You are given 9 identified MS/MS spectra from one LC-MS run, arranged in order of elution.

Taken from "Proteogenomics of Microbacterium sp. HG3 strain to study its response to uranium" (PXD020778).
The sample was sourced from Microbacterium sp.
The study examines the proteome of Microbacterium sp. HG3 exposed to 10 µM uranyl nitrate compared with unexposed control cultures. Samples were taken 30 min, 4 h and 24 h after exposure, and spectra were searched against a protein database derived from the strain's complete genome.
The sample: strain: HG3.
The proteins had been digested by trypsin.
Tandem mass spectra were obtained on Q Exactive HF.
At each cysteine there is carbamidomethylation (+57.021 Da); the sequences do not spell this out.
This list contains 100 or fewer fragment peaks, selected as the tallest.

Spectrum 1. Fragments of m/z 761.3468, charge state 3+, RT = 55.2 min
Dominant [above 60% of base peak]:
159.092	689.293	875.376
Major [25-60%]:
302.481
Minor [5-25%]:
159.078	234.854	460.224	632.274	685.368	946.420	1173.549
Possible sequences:
* YHSLALASDGSAYAWGGDNNGR - 0.90
Marked peaks: {"internal AS": 159.078, "imm. W": 159.092, "y4": 460.224, "y6": 632.274, "b6": 685.368, "y7": 689.293, "y8": 875.376, "y9": 946.420, "b12": 1173.549}

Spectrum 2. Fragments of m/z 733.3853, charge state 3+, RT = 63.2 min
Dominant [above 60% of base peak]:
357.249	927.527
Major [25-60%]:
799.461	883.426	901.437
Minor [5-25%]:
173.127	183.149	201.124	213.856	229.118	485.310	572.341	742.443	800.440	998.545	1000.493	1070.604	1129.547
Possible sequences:
* DGLRTDAATVEAAGAGGLSGAPLK - 0.90
Marked peaks: {"internal TV-CO": 173.127, "internal TV": 201.124, "internal VE": 229.118, "y3": 357.249, "y5": 485.310, "y6": 572.341, "y8": 742.443, "y9": 799.461, "b9-H2O": 883.426, "b9": 901.437, "y11": 927.527, "y12": 998.545, "b10": 1000.493, "b11": 1129.547}

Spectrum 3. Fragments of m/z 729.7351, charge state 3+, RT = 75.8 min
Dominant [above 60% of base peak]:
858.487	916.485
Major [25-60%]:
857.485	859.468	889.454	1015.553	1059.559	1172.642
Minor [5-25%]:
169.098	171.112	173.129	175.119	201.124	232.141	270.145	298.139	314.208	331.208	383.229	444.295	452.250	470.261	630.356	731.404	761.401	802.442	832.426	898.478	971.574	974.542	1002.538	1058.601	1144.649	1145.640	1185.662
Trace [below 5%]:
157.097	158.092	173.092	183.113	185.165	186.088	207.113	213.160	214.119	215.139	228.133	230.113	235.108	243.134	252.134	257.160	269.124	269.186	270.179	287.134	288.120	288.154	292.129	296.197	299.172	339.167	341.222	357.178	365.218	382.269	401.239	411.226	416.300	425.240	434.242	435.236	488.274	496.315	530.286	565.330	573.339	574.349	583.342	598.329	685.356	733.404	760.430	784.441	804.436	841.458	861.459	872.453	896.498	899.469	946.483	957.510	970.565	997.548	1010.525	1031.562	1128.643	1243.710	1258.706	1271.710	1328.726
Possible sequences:
* ARLEQYAGLGLVGGATGELVGR - 0.99
Marked peaks: {"internal VG": 157.097, "y1-NH3": 158.092, "internal GL": 171.112, "internal AT": 173.092, "y1": 175.119, "internal LV-CO": 185.165, "internal GGA": 186.088, "internal YA-CO": 207.113, "internal LV": 213.160, "internal VGG": 214.119, "internal LE-CO": 215.139, "internal GLG": 228.133, "internal GAT": 230.113, "y2": 232.141, "internal YA": 235.108, "internal LE": 243.134, "internal GLV": 270.179, "internal GGAT": 287.134, "internal TGE": 288.120, "internal QY": 292.129, "internal AGLG": 299.172, "y3": 331.208, "y4": 444.295, "b10 2+": 530.286, "y5": 573.339, "b5": 598.329, "y6": 630.356, "y7": 731.404, "a6": 733.404, "b6": 761.401, "y8-H2O": 784.441, "y8": 802.442, "a7": 804.436, "b7": 832.426, "y9-H2O": 841.458, "y9": 859.468, "a8": 861.459, "b18 2+": 872.453, "b8": 889.454, "y10-H2O": 898.478, "y10-NH3": 899.469, "y10": 916.485, "a9": 974.542, "y11-H2O": 997.548, "b9": 1002.538, "y11": 1015.553, "a10": 1031.562, "b10": 1059.559, "y12": 1128.643, "a11": 1144.649, "b11": 1172.642, "y13": 1185.662, "a12": 1243.710, "b12": 1271.710, "b13": 1328.726}
Probable second peptide in the scan: SLLSSIPGAAVTSVR, 2+, precursor 729.42. Ions: b2 201.124, b3 314.208, b4 401.239, b5 488.274, y8 760.430, y9 857.485, y10 970.565

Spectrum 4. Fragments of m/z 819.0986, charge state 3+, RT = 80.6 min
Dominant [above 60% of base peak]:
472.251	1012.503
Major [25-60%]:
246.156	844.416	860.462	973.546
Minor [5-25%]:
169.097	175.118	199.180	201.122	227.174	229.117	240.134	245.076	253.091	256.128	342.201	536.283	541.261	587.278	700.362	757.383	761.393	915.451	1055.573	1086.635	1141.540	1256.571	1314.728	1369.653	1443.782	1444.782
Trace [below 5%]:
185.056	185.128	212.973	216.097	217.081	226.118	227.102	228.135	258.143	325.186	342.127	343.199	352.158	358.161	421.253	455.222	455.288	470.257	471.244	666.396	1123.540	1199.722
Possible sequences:
* ALVHDPQVLLLDEPASGLDPEAR - 0.99
Marked peaks: {"internal PA": 169.097, "y1": 175.118, "b2": 185.128, "internal LL-CO": 199.180, "internal LD-CO": 201.122, "internal ASG": 216.097, "internal DE-CO": 217.081, "internal PQ": 226.118, "internal EP": 227.102, "internal LL": 227.174, "internal QV": 228.135, "internal LD": 229.117, "internal SGL-H2O": 240.134, "internal DE": 245.076, "y2": 246.156, "internal HD": 253.091, "internal PAS": 256.128, "internal SGL": 258.143, "internal PQV": 325.186, "internal DEP": 342.127, "internal LLD": 342.201, "internal VHD": 352.158, "internal LDE": 358.161, "b4": 421.253, "y4-NH3": 455.222, "internal LLLD": 455.288, "internal LLDE": 471.244, "y4": 472.251, "b5": 536.283, "internal PASGLD": 541.261, "y5": 587.278, "y6": 700.362, "y7": 757.383, "b7": 761.393, "y8": 844.416, "b8": 860.462, "y9": 915.451, "b9": 973.546, "y10": 1012.503, "b10": 1086.635, "y11-H2O": 1123.540, "y11": 1141.540, "b11": 1199.722, "y12": 1256.571, "b12": 1314.728, "y13": 1369.653, "b13": 1443.782, "b13 isotope": 1444.782}

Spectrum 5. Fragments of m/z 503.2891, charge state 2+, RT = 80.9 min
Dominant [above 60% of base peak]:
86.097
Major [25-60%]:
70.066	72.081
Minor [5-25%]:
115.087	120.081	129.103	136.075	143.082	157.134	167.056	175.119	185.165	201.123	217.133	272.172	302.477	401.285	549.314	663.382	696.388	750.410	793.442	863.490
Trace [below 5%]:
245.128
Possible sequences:
* AALSFDLLR - 0.99
Marked peaks: {"imm. L/I": 86.097, "a2": 115.087, "imm. F": 120.081, "b2": 143.082, "y1": 175.119, "internal LS": 201.123, "y3": 401.285, "y5": 663.382, "y6": 750.410, "y7": 863.490}

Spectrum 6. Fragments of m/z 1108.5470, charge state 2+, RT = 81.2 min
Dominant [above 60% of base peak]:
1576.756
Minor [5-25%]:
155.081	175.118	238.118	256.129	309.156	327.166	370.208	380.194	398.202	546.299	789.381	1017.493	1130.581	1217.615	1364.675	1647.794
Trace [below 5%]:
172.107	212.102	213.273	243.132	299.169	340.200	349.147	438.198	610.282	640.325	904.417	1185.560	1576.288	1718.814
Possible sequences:
* LEPGTAAPDFSLLDQDGNTVR - 0.99
Marked peaks: {"internal PG": 155.081, "y1": 175.118, "internal PGT-H2O": 238.118, "b2": 243.132, "internal PGT": 256.129, "internal PGTA": 327.166, "internal PGTAA": 398.202, "y5": 546.299, "b7": 640.325, "y7": 789.381, "y8": 904.417, "y9": 1017.493, "y10": 1130.581, "y11": 1217.615, "y12": 1364.675, "y14": 1576.756, "y15": 1647.794, "y16": 1718.814}

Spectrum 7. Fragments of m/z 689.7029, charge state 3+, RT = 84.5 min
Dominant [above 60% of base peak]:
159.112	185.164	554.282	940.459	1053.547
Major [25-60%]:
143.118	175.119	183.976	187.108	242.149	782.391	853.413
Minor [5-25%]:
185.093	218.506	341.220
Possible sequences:
* VLQIAADGFVLSADLGGGHAR - 0.90
Marked peaks: {"y1": 175.119, "a2": 185.164, "internal LQ": 242.149, "b3": 341.220, "y6": 554.282, "y8": 782.391, "y10": 940.459, "y11": 1053.547}

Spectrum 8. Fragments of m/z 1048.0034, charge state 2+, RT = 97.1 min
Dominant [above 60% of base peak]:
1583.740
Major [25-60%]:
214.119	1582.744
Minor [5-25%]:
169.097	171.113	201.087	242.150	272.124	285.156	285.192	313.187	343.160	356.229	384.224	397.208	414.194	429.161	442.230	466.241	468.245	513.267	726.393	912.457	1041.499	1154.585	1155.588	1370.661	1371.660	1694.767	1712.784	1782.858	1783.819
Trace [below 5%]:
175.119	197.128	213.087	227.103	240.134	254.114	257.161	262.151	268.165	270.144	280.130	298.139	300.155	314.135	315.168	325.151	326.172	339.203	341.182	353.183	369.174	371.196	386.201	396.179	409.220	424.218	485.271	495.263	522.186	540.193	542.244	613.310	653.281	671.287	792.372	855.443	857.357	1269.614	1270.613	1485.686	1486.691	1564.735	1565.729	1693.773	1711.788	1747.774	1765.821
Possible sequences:
* AAAVAEPDTDIEGELFGFSR - 0.99
Marked peaks: {"y1": 175.119, "b3": 214.119, "internal AAV": 242.150, "y2": 262.151, "internal AEP-H2O": 280.130, "a4": 285.192, "internal AEP": 298.139, "internal VAE": 300.155, "b4": 313.187, "internal PDT": 314.135, "a5": 356.229, "b5": 384.224, "internal VAEP": 397.208, "y3": 409.220, "internal PDTD": 429.161, "y4": 466.241, "a6": 485.271, "b6": 513.267, "internal PDTDI": 542.244, "y5": 613.310, "internal PDTDIE": 671.287, "y6": 726.393, "y7": 855.443, "y8": 912.457, "y9": 1041.499, "y10": 1154.585, "y10 isotope": 1155.588, "y11": 1269.614, "y12": 1370.661, "y13": 1485.686, "y14-H2O": 1564.735, "y14": 1582.744, "y15-H2O": 1693.773, "y15-NH3": 1694.767, "y15": 1711.788}

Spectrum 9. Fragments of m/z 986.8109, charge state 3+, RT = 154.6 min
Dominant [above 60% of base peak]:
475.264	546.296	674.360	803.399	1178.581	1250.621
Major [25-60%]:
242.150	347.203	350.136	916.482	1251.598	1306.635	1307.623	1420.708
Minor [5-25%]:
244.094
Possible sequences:
* ADYMGMLGTVMNALALQDFLEQAGAATR - 0.90
Marked peaks: {"internal LQ": 242.150, "internal QD": 244.094, "y3": 347.203, "b3": 350.136, "y5": 475.264, "y6": 546.296, "y7": 674.360, "y8": 803.399, "y9": 916.482, "y11": 1178.581, "y12": 1306.635}